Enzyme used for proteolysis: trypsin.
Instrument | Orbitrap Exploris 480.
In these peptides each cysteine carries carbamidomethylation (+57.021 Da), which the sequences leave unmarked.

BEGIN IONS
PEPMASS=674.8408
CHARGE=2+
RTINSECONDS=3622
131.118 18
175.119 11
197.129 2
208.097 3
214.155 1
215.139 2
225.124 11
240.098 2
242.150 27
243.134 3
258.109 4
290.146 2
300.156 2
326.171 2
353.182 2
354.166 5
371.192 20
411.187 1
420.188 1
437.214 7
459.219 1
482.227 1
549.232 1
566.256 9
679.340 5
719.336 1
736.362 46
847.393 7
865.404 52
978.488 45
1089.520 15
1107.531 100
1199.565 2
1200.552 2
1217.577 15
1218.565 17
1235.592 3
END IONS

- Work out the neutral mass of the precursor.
  1347.667 Da, calculated as (m/z − 1.00728) × 2.

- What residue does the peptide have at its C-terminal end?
  It is arginine (R).

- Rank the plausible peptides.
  {"LQEIEGLEFDR": 0.99}

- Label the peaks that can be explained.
  175.119 y1; 290.146 y2; 437.214 y3; 566.256 y4; 679.340 y5; 736.362 y6; 865.404 y7; 978.488 y8; 1107.531 y9; 1235.592 y10; 242.150 b2; 371.192 b3; 420.188 y3-NH3; 549.232 y4-NH3; 719.336 y6-NH3; 847.393 y7-H2O; 1089.520 y9-H2O; 1217.577 y10-H2O; 1218.565 y10-NH3; 225.124 b2-NH3; 353.182 b3-H2O; 354.166 b3-NH3; 214.155 a2; 215.139 internal EI-CO; 240.098 internal QE-H2O; 243.134 internal EI; 258.109 internal QE; 300.156 internal IEG

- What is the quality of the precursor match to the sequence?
  The calculated m/z comes out at 674.8408, for an error of 0.0 ppm.

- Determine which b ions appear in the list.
  b2 and b3.

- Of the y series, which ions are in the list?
  y1, y2, y3, y4, y5, y6, y7, y8, y9 and y10.

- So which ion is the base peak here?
  Peak at m/z 1107.531, assigned y9: the last 9 residues (EIEGLEFDR), charge 1+.